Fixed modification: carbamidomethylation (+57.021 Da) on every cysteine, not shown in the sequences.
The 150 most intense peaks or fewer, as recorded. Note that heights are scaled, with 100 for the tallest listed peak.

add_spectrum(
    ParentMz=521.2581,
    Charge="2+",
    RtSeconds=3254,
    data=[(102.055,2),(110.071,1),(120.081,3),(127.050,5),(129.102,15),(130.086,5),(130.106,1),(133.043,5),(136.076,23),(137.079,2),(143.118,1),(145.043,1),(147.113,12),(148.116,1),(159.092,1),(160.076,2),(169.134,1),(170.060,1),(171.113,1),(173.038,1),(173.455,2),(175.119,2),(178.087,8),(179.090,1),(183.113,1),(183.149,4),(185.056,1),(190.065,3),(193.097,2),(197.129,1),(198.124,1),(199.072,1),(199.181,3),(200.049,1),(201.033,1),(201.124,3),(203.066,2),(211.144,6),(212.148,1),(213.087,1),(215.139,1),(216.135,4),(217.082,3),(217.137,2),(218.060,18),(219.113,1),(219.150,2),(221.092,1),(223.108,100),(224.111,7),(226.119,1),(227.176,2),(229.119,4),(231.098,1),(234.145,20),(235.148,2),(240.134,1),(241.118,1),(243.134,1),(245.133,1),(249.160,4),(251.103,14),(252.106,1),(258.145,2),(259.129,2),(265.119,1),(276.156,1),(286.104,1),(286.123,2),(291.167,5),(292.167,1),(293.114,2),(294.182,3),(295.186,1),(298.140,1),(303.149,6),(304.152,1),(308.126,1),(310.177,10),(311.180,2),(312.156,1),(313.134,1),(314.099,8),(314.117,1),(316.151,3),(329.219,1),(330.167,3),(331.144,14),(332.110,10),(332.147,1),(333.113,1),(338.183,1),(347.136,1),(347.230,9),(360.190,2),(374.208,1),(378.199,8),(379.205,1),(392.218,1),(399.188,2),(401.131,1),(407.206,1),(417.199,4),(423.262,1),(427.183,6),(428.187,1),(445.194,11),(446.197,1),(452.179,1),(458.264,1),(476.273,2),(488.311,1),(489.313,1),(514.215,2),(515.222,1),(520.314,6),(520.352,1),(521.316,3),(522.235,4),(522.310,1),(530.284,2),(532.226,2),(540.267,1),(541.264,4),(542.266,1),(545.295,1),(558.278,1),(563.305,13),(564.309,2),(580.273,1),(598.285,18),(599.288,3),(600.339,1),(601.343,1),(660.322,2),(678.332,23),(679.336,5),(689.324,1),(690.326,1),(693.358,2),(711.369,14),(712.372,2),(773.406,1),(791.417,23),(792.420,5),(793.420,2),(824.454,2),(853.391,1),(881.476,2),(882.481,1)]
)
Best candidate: CGIIGYSGSK
Posterior probability: 99%
Theoretical neutral mass: 1040.4961 Da | Matched intensity: 32% | Bonds covered: 9 of 9 | Protein: Glutamine--fructose-6-phosphate aminotransferase [isomerizing] (glmS, Q8RG65) | Location: 2-11 | Precursor neutral mass: 1040.502 Da
Peak identities:
y1-18: 129.102
y1-17: 130.086
y1-18 isotope: 130.106
a1: 133.043
Imm-Y: 136.076
Imm-Y isotope: 137.079
y1: 147.113
y1 isotope: 148.116
a2: 190.065
b2-18: 200.049
y2-18: 216.135
b2: 218.060
y2: 234.145
y2 isotope: 235.148
y3: 291.167
a3: 303.149
a3 isotope: 304.152
int GYS: 308.126
b3-18: 313.134
b3: 331.144
b3 isotope: 332.147
y4-18: 360.190
y4: 378.199
y4 isotope: 379.205
y5: 541.264
y5 isotope: 542.266
y6-18: 580.273
y6: 598.285
y6 isotope: 599.288
y7-18: 693.358
y7: 711.369
y7 isotope: 712.372
y8: 824.454
y9: 881.476
y9 isotope: 882.481

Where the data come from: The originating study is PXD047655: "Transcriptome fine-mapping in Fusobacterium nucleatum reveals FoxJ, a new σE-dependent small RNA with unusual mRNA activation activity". Sample species: Fusobacterium nucleatum subsp. nucleatum ATCC 23726. Recorded for this sample: strain: ATCC 23726; material: cells; genome: NZ_CP028109.1. Digestion was done with trypsin. Note that the data were acquired on Orbitrap Fusion with HCD fragmentation.